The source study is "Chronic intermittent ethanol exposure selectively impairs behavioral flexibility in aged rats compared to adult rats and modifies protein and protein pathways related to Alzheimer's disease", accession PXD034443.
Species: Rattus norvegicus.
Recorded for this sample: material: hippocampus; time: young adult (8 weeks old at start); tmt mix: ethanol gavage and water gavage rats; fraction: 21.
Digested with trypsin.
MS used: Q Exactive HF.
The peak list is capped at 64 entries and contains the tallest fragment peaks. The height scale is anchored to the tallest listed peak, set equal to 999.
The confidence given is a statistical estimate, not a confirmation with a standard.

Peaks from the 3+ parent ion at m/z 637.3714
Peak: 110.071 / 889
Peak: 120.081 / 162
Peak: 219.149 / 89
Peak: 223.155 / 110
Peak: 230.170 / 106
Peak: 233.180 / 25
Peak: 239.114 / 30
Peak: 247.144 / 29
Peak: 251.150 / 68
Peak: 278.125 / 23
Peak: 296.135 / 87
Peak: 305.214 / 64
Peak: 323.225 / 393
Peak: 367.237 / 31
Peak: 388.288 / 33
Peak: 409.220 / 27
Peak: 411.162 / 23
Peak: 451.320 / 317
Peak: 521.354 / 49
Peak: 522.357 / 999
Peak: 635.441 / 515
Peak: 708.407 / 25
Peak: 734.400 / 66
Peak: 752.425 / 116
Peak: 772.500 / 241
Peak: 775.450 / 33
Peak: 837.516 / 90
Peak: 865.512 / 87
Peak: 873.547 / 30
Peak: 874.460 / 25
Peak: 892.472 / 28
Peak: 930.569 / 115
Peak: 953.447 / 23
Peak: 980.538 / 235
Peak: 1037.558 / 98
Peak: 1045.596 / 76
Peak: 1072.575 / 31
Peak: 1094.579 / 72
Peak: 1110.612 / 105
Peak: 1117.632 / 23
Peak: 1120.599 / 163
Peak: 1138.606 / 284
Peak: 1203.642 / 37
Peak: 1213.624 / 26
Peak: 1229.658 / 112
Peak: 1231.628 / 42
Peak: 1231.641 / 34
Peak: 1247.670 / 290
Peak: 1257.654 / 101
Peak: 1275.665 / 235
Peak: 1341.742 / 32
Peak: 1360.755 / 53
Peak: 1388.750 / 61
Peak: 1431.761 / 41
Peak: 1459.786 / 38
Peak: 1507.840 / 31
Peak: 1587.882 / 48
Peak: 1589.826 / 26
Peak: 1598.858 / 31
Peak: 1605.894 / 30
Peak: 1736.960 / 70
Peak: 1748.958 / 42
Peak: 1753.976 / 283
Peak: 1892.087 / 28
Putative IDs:
#1 [+304.2071]-FVSNIDGTHIAK[+304.2071] (very high, 99%)
Formula: C74[13C]14H142N18[15N]4O24 | Error: +0.3 ppm | Matched intensity: 75% | Cleavages seen: 8 of 11 | Protein match: Glucose-6-phosphate isomerase (Gpi, Q6P6V0) | Position in protein: 183-194 | Species: Rattus norvegicus
Identified fragments: 110.071 immonium H; 120.081 immonium F; 223.155 HI-CO internal; 239.114 TH internal; 251.150 HI internal; 278.125 GTH-H2O internal; 296.135 GTH internal; 305.214 intact tag; 409.220 GTHI internal; 411.162 DGTH internal; 451.320 y1; 522.357 y2; 635.441 y3; 752.425 b4; 772.500 y4; 837.516 a5; 865.512 b5; 873.547 y5; 930.569 y6; 980.538 b6; 1037.558 b7; 1045.596 y7; 1110.612 a8; 1120.599 b8-H2O; 1138.606 b8; 1247.670 a9; 1257.654 b9-H2O; 1275.665 b9; 1341.742 y10-H2O; 1360.755 a10; 1388.750 b10; 1459.786 b11